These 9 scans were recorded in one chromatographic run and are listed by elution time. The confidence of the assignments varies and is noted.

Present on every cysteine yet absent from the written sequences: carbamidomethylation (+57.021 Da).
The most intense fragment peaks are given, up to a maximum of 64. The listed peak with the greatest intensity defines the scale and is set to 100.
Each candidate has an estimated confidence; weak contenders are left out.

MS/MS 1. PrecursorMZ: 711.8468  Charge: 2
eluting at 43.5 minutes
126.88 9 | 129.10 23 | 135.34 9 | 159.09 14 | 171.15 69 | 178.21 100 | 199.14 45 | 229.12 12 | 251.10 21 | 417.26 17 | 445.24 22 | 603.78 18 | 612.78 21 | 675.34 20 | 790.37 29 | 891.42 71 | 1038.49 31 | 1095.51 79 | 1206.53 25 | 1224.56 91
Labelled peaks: 171.15: a2, 199.14: b2, 229.12: internal-VE, 417.26: y2, 603.78: y9-H2O²⁺, 612.78: y9²⁺, 675.34: y4, 790.37: y5, 891.42: y6, 1038.49: y7, 1095.51: y8, 1206.53: y9-H2O, 1224.56: y9
Call: VVEGFTDEEK(+114.04)R, 0.99
Theoretical neutral mass: 1421.6787 Da
Intensity explained: 73%
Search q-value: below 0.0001
From protein: Ubiquitin-protein ligase E3C (UBE3C, Q15386)
Order not shown by the fragments: K10-R11

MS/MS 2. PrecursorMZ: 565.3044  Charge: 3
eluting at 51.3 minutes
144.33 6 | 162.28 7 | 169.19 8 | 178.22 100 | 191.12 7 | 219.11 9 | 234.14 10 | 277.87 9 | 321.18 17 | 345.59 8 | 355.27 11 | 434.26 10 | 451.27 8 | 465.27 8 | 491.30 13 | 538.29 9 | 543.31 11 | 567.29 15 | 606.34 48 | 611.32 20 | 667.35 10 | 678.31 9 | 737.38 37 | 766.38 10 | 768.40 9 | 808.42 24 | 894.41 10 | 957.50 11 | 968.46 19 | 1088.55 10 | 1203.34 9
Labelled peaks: 234.14: y2, 321.18: y3, 355.27: b3, 434.26: y4, 606.34: y6, 737.38: y7, 808.42: y8, 957.50: b7, 968.46: y9, 1088.55: b8
Call: KLLEK(+114.04)CAMTALSSK, 0.90 or K(+114.04)LLEKCAMTALSSK, 0.05
Theoretical neutral mass: 1692.8903 Da
Intensity explained: 40%
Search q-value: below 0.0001
From protein: T-complex protein 1 subunit eta (CCT7, Q99832)
Order not shown by the fragments: K1-L3, E4-K5, T9-A10, S13-K14

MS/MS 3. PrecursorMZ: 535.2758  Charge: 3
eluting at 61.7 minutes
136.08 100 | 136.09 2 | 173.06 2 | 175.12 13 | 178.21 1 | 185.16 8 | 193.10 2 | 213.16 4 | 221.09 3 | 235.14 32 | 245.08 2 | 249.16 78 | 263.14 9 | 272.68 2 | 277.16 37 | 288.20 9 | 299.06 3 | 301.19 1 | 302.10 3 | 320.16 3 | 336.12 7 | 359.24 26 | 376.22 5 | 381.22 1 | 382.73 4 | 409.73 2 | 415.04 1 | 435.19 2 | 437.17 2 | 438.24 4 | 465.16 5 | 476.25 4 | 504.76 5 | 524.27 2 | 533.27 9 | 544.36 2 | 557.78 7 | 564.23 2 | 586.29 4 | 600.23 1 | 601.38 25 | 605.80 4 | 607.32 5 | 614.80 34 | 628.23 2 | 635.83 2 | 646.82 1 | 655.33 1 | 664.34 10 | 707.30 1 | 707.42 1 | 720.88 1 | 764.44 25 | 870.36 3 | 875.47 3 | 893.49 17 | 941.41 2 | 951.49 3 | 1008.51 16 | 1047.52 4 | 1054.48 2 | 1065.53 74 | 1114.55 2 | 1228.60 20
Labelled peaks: 136.08: imm. Y, 173.06: internal-GD, 175.12: y1, 185.16: internal-LV-CO, 193.10: internal-YG-CO, 213.16: internal-LV, 221.09: internal-YG, 235.14: internal-VY-CO, 245.08: internal-DE, 249.16: a2, 263.14: internal-VY, 277.16: b2, 288.20: y2, 301.19: y4²⁺, 302.10: internal-GDE, 320.16: internal-VYG, 336.12: internal-YGD, 359.24: y3, 376.22: b3, 382.73: y5²⁺, 435.19: internal-VYGD, 438.24: y6-H2O²⁺, 465.16: internal-YGDE, 504.76: y7²⁺, 524.27: y8-H2O²⁺, 533.27: y8²⁺, 601.38: y4, 605.80: y9-H2O²⁺, 614.80: y9²⁺, 655.33: y10-H2O²⁺, 664.34: y10²⁺, 720.88: y11²⁺, 764.44: y5, 875.47: y6-H2O, 893.49: y6, 1008.51: y7, 1047.52: y8-H2O, 1065.53: y8, 1228.60: y9
Call: YLVYGDEYK(+114.04)ALR, 0.99
Theoretical neutral mass: 1602.8042 Da
Intensity explained: 91%
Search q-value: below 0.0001
From protein: E3 ubiquitin-protein ligase RNF213 (RNF213, Q63HN8)
Order not shown by the fragments: none

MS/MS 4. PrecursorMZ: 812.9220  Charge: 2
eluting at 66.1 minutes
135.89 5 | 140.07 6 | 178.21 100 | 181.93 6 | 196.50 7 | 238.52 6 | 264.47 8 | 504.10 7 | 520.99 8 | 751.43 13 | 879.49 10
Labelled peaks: 751.43: y7, 879.49: y8
Call: MGSDLK(+114.04)QGFISSLK, 0.60

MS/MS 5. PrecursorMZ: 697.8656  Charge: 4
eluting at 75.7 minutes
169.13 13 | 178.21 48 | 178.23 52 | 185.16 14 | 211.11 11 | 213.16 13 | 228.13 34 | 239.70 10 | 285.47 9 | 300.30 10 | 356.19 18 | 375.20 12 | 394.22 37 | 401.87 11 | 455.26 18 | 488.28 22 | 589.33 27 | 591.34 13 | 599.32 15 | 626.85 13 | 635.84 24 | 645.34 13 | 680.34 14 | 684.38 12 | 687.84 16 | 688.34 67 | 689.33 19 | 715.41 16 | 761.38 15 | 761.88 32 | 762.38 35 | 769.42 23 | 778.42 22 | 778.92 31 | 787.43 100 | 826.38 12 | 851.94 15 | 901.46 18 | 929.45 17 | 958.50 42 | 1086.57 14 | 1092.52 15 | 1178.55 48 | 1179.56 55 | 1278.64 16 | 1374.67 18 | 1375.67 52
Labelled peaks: 375.20: y3, 394.22: y7²⁺, 488.28: y4, 589.33: y5, 626.85: b11-H2O²⁺, 635.84: b11²⁺, 769.42: y7-H2O, 778.42: b14²⁺, 778.92: b14²⁺+i, 787.43: y7, 851.94: b15²⁺, 901.46: y8, 958.50: y9, 1086.57: y10
Call: ETAK(+114.04)RPVGGFLLDGFQGNPTTLEAR, 0.90
Theoretical neutral mass: 2787.4304 Da
Intensity explained: 34%
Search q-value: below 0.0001
From protein: Queuine tRNA-ribosyltransferase accessory subunit 2 (QTRT2, Q9H974)
Order not shown by the fragments: E1-L11, L12-G14, P19-T20, E23-R25

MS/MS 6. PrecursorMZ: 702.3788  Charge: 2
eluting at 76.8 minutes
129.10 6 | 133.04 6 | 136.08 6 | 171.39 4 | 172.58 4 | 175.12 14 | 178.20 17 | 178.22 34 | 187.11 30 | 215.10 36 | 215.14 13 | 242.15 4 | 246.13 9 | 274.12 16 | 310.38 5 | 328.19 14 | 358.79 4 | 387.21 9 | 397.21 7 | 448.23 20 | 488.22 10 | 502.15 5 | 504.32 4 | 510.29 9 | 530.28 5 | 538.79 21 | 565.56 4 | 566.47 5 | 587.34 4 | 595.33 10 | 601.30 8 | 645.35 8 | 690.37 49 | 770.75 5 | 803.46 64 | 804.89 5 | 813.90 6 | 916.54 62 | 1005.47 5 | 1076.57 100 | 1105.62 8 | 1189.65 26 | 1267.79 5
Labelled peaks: 133.04: imm. C(cam), 175.12: y1, 187.11: a2, 215.10: b2, 246.13: internal-IC-CO, 274.12: internal-IC, 328.19: b3, 387.21: internal-ICL, 448.23: y3, 488.22: b4, 530.28: y7-NH3²⁺, 538.79: y7²⁺, 595.33: y8²⁺, 601.30: b5, 690.37: y4, 803.46: y5, 916.54: y6, 1076.57: y7, 1189.65: y8
Call: DVICLIK(+114.04)CLR, 0.99
Theoretical neutral mass: 1402.7425 Da
Intensity explained: 74%
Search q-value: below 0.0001
From protein: Nuclear pore complex protein Nup160 (NUP160, Q12769)
Order not shown by the fragments: D1-V2, C8-L9

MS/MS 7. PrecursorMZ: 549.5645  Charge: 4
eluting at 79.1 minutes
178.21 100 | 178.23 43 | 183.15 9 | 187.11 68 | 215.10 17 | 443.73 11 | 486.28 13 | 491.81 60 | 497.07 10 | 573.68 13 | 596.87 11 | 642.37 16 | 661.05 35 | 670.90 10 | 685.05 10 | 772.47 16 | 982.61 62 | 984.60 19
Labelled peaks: 187.11: a2, 215.10: b2, 491.81: y8²⁺, 573.68: y13³⁺, 596.87: y10²⁺, 661.05: y15³⁺, 772.47: y6, 982.61: y8
Call: DVVYK(+114.04)HFPIPLINRLEK, 0.90
Theoretical neutral mass: 2194.2263 Da
Intensity explained: 54%
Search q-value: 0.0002
From protein: E3 ubiquitin-protein ligase RNF213 (RNF213, Q63HN8)
Order not shown by the fragments: D1-V2, V3-Y4, K5-F7, P8-I9, P10-L11, I12-K17

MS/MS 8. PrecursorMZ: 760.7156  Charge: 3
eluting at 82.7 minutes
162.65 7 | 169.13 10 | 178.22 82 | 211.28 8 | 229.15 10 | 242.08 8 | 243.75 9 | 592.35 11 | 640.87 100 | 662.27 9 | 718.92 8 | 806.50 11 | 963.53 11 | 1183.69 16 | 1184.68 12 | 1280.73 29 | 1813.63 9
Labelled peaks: 242.08: b3-H2O, 592.35: y9²⁺, 640.87: y10²⁺, 1183.69: y9, 1280.73: y10
Call: DSGYYWEVPPSEVQLLK(+114.04)R, 0.60

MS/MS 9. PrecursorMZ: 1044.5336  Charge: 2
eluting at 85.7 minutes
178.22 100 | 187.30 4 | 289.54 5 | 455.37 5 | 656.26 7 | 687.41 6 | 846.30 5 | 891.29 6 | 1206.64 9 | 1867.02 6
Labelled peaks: 656.26: b6, 687.41: y5, 1206.64: y9
Call: (-17.03)-QTEQADLINELYQGK(+114.04)LK, 0.55

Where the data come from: The sample was taken from Homo sapiens. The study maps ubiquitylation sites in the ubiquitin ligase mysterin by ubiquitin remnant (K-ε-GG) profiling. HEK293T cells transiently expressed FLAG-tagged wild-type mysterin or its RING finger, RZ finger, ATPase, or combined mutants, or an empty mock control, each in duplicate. Sample conditions: strain: HEK293T; material: cells; genotype: mysterin wild type overexpression; extract: K-ε-GG ubiquitin remnant peptide enrichment. Protein digestion was performed with trypsin. Mass spectrometer Orbitrap Fusion Lumos, fragmentation HCD.